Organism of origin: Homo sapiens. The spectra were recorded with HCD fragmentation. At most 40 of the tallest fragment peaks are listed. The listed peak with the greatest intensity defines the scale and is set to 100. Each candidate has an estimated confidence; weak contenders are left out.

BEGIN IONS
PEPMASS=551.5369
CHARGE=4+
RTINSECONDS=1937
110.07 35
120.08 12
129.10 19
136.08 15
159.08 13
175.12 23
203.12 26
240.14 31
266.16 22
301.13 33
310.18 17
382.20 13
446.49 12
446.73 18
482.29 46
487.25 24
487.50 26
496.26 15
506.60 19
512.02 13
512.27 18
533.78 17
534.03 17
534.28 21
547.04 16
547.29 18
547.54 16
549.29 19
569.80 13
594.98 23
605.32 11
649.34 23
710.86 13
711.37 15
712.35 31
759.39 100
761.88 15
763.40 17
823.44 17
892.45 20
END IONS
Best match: ASVYHKPPNAFVEGSHGIHR
Confidence in the match: 0.99
Mods: none | Elemental formula: C99H147N31O27 | Calculated monoisotopic mass: 2202.1083 Da | Explained intensity: 85% | Backbone bonds with an ion: 15 of 19 | Order taken from the database: P8-N9, G14-S15, G17-H19
Peak identities: y14^2 at 759.39, y4 at 482.29, immonium H at 110.07, int(YH) at 301.13, b3-H2O at 240.14, y9-H2O^2 at 487.25, y1 at 175.12, y16^3 at 594.98, y17^3 at 649.34, int(HK) at 266.16, y19^4 2nd isotope at 534.28, y8 at 892.45, y14^3 at 506.60, y15^3 at 549.29, prec-NH3^4 at 547.29, y18^4 isotope at 512.27, y8^2 at 446.73, y7 at 763.40, y19^4 at 533.78, y5^2 at 310.18, y15^2 at 823.44, y19^4 isotope at 534.03, prec-NH3^4 isotope at 547.54, prec-H2O^4 at 547.04, y9^2 at 496.26, immonium Y at 136.08, y19^3 at 711.37, y13^2 at 710.86, y18^4 at 512.02, b2 at 159.08, y10^2 at 569.80, y7^2 at 382.20, immonium F at 120.08, y11^2 at 605.32